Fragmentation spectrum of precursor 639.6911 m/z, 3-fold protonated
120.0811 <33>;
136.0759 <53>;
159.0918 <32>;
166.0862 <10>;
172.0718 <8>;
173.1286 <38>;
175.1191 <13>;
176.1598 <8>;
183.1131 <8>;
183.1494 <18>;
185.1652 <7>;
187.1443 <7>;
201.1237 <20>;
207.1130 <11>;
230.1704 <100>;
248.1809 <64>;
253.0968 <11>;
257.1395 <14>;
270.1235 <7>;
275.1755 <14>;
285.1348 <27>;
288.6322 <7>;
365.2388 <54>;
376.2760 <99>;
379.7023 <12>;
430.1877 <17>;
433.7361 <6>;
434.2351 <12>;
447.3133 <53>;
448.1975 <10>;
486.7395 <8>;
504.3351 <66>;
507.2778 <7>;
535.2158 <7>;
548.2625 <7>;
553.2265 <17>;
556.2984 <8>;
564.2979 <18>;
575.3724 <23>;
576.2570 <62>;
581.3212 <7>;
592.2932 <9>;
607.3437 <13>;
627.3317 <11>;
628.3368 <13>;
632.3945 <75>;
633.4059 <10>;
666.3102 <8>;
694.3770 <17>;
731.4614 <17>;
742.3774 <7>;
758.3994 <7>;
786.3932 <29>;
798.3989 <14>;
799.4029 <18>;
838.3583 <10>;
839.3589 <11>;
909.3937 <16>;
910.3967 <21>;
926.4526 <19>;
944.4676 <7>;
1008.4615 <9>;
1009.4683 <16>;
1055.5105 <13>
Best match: HFYQPIWTLVGAGAK(tmt) 99%
Chemical formula: C90[13C]4H138N21[15N]O21
Calculated monoisotopic mass: 1916.0511 Da
Bonds covered: 11 of 14
Species: Homo sapiens
Order not fixed by the main ion series: H1-F2, P5-I6, T8-L9
Ion assignments:
120.0811 imm F
136.0759 imm Y
159.0918 imm W
230.1704 cleaved tag
257.1395 a2
285.1348 b2
288.6322 b4++
376.2760 y1
430.1877 b3-H2O
447.3133 y2
448.1975 b3
486.7395 b7++
504.3351 y3
548.2625 a4
575.3724 y4
576.2570 b4
632.3945 y5
731.4614 y6
758.3994 a6
786.3932 b6
1055.5105 b8-H2O

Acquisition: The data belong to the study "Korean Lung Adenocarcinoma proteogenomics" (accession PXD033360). Organism of origin: Homo sapiens. Proteolysis was carried out with trypsin. For these measurements the instrument was Q Exactive and fragmentation was done by HCD.